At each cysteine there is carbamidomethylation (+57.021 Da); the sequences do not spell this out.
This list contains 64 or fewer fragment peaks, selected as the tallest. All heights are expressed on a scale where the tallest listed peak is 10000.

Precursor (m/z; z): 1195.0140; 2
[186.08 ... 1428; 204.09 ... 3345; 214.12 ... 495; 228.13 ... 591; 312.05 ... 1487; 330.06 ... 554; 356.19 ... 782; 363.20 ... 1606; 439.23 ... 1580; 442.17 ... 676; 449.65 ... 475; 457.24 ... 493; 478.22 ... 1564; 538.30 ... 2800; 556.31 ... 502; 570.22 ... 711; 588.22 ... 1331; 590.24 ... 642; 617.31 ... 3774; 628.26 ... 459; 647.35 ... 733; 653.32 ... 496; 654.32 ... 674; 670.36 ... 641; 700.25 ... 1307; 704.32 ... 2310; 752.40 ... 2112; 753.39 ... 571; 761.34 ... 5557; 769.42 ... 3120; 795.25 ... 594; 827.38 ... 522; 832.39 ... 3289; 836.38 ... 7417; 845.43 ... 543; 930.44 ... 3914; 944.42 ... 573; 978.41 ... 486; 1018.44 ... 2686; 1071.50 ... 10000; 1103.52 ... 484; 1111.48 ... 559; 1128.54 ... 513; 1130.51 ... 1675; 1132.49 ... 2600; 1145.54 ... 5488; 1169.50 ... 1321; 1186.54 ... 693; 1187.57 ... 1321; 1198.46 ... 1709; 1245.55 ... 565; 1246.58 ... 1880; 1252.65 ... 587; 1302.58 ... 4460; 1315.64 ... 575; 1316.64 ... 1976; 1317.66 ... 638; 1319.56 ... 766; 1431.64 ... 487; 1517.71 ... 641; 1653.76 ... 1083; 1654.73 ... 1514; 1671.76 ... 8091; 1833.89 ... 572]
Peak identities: {"y3": 363.20, "y4": 478.22, "y6": 704.32, "y7": 761.34, "y8": 832.39, "y10": 1018.44, "y11": 1132.49, "y12": 1245.55, "y13": 1302.58, "y15": 1517.71, "y17": 1671.76, "y17^2+": 836.38, "y5-17": 590.24, "y17-18": 1653.76, "y17-17": 1654.73, "y17-18^2+": 827.38, "b6-18": 442.17, "b8-18": 700.25, "int(LN)": 228.13}
Call: [Carbamyl]-SGGGTGEEPGSQGLNGEAGPEDSTR, fairly confident
Mods: carbamylation on the N-terminus
Matched intensity: 42%
Backbone bonds with an ion: 11 of 24
From protein: Protein phosphatase 1G (PPM1G, O15355)
Protein's organism: Homo sapiens

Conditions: The specimen is from Homo sapiens. Experimental condition: run type: fraction series; material: cell lysate tryptic digest; method: 2D SCX-RP UHPLC-MS/MS, long gradients; fraction: SCX flow-through. The digest was prepared with trypsin. Peptide fragmentation: HCD.